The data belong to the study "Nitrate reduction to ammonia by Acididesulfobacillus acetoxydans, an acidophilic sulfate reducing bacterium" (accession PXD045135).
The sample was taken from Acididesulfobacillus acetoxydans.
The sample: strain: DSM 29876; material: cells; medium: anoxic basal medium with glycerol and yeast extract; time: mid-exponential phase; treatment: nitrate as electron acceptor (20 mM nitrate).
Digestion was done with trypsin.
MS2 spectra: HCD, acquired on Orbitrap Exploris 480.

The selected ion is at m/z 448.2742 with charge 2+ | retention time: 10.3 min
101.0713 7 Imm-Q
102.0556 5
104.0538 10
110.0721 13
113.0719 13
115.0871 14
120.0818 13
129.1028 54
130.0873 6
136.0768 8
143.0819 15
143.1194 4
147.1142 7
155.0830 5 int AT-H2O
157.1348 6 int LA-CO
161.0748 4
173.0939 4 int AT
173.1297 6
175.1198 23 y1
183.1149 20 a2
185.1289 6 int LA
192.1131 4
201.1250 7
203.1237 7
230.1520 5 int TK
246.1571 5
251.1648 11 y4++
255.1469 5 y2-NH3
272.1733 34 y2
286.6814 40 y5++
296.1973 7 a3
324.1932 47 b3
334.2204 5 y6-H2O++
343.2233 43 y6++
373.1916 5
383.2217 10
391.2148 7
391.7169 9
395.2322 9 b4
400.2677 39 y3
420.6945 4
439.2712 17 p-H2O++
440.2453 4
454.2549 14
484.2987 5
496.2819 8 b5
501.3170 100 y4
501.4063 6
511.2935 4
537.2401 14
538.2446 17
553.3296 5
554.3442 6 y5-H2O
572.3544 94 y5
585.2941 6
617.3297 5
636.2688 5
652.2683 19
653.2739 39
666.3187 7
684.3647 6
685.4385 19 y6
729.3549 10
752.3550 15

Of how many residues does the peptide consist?
A total of 8 residues.

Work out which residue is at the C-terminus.
R = arginine.

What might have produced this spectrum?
{"(-17.03)-QVLATKPR": "near certain"}

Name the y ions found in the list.
y1, y2, y3, y4, y5 and y6.

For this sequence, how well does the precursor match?
Computed m/z 448.2716, giving +5.7 ppm error.